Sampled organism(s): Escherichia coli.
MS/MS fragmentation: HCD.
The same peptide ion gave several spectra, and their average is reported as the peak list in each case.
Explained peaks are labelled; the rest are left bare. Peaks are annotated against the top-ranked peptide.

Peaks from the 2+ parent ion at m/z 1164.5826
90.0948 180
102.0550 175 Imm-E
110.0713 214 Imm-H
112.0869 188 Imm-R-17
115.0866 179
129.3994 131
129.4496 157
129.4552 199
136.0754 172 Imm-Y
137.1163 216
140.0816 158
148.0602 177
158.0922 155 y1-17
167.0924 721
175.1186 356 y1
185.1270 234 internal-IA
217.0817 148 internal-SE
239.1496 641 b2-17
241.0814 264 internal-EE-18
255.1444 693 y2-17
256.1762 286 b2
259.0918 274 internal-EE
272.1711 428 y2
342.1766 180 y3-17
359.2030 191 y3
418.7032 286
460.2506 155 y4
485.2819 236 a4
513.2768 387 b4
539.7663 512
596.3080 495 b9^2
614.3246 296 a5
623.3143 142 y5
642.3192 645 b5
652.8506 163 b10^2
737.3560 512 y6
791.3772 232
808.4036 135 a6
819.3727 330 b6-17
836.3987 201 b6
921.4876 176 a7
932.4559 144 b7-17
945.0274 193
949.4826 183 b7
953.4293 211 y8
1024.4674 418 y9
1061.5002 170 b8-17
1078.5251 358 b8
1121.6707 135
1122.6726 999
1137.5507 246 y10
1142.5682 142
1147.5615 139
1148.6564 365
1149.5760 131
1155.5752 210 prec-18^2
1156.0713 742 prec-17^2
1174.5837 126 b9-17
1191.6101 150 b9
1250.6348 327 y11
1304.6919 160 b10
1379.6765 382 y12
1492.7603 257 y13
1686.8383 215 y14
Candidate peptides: {"VRQEEH(cam)IELIASENYTSPR": "very strong"}
Modified residues: carbamidomethylation on H6
Theoretical neutral mass: 2327.1506 Da
Matched intensity: 71%
Bond coverage: 15 of 18
Protein match: Serine hydroxymethyltransferase (glyA, P0A825)
Residues: 24-42
Species: Escherichia coli
Order not fixed by the main ion series: V1-R2, Q3-E4, S12-E13